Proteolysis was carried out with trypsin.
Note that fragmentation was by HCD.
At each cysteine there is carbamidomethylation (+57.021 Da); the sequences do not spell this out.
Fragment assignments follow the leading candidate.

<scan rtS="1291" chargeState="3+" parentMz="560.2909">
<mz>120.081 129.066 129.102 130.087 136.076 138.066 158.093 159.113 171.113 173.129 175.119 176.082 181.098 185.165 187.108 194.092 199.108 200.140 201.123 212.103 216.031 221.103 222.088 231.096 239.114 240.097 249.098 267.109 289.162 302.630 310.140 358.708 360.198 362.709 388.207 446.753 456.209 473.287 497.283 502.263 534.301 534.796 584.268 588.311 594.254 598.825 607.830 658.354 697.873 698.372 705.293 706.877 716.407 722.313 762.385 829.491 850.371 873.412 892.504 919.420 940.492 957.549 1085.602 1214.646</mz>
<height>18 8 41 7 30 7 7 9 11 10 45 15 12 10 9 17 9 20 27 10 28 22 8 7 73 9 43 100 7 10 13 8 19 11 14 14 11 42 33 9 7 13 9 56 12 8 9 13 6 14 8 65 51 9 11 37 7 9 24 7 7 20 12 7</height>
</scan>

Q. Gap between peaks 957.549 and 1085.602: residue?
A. The residue matching the gap of 128.053 is glutamine (Q), residue mass 128.059.

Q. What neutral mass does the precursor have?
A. The calculation (m/z − 1.00728) × 3 returns 1677.851 Da.

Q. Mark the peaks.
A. 158.093 -> y1-NH3; 171.113 -> int. PT-CO; 175.119 -> y1; 181.098 -> int. PT-H2O; 199.108 -> int. PT; 231.096 -> int. TE; 239.114 -> a2; 249.098 -> b2-H2O; 267.109 -> b2; 289.162 -> y2; 358.708 -> y6^2; 360.198 -> y3; 456.209 -> int. PTEQ; 473.287 -> y4; 534.301 -> y9-H2O^2; 534.796 -> y9-NH3^2; 584.268 -> int. PTEQQ; 588.311 -> y5; 594.254 -> b5; 598.825 -> y10-H2O^2; 607.830 -> y10^2; 658.354 -> y11^2; 697.873 -> y12-H2O^2; 698.372 -> y12-NH3^2; 706.877 -> y12^2; 716.407 -> y6; 722.313 -> b6; 829.491 -> y7; 850.371 -> b7; 957.549 -> y8; 1085.602 -> y9; 1214.646 -> y10

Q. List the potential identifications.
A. {"HEPTEQQLKDIANR": "very strong, 99%"}

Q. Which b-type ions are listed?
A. b2, b5, b6 and b7.

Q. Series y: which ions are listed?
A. y1, y2, y3, y4, y5, y6, y7, y8, y9, y10, y11 and y12.

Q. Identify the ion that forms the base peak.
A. m/z 267.109 is due to b2, that is, the first 2 residues (HE), charge 1+.